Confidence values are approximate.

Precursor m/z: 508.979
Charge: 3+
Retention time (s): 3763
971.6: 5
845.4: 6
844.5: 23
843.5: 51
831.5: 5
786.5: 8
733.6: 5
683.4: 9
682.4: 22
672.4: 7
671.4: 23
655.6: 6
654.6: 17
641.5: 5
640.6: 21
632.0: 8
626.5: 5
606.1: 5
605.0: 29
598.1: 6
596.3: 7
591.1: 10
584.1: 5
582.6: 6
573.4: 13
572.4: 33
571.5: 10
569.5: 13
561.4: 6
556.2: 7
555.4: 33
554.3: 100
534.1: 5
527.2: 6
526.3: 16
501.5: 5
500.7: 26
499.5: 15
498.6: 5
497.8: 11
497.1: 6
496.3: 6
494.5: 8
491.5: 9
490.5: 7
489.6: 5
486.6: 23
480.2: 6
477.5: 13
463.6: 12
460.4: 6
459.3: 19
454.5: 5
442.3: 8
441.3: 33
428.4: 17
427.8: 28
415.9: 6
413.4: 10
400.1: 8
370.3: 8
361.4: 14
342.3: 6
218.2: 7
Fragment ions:
218.2: y2
342.3: b3
361.4: b7-H2O^2+
427.8: b8^2+
441.3: b4
459.3: y5
460.4: y5 13C
477.5: b9^2+ or y10-H2O^2+
486.6: y10^2+
526.3: a5
554.3: b5
555.4: b5 13C
569.5: b11^2+
572.4: y6
573.4: y6 13C
605.0: b12^2+
654.6: b13^2+
671.4: y7
672.4: y7 13C
682.4: b6
683.4: b6 13C
786.5: y8
843.5: y9
844.5: y9 13C
971.6: y10
Top candidate: RGQVLKGDVIAAVAK 99%
PTMs: none
Elemental formula: C67H121N21O19
Intensity explained: 63%
Bond coverage: 11 of 14
Measured neutral mass: 1523.915 Da
Order taken from the database: R1-Q3, A14-K15

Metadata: Proteins were digested with trypsin. MS instrument: LTQ Orbitrap | fragmentation: CID. The fragment scans are low resolution (about ±0.5 m/z).